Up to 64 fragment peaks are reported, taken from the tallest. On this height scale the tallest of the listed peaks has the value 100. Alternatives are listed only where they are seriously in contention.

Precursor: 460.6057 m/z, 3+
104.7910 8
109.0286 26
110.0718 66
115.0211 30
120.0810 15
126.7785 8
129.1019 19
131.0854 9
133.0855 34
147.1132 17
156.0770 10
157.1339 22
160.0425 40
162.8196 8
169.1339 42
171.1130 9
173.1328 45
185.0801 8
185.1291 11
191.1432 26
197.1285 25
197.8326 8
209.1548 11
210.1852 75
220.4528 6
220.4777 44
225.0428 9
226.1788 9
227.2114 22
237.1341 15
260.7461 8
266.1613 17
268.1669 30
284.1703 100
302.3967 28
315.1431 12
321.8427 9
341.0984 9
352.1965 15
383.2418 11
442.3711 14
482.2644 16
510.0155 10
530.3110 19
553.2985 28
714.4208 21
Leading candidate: PVAVDALAIFVHK
Chance of being right: 99%
Runners-up: -
Modifications: none | Share of listed intensity explained: 39% | Bond coverage: 8 of 12 | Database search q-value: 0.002 | Measured neutral mass: 1378.795 Da | Termini: one end was not made by the enzyme | Residues the ladder does not order: P1-V2, V4-D5, L7-I9
Peak annotations: 147.1132: y1+; 284.1703: y2+; 383.2418: y3+; 530.3110: y4+; 197.1285: b2+; 268.1669: b3+; 482.2644: b5+; 553.2985: b6+; 129.1019: y1-H2O+; 266.1613: y2-H2O+; 169.1339: a2+; 110.0718: H immonium; 120.0810: F immonium

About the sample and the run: Enzyme: trypsin. The mass spectrometer used for acquisition was Orbitrap Fusion. Multiply charged fragments may be listed at their singly charged m/z, since the data were charge-deconvoluted.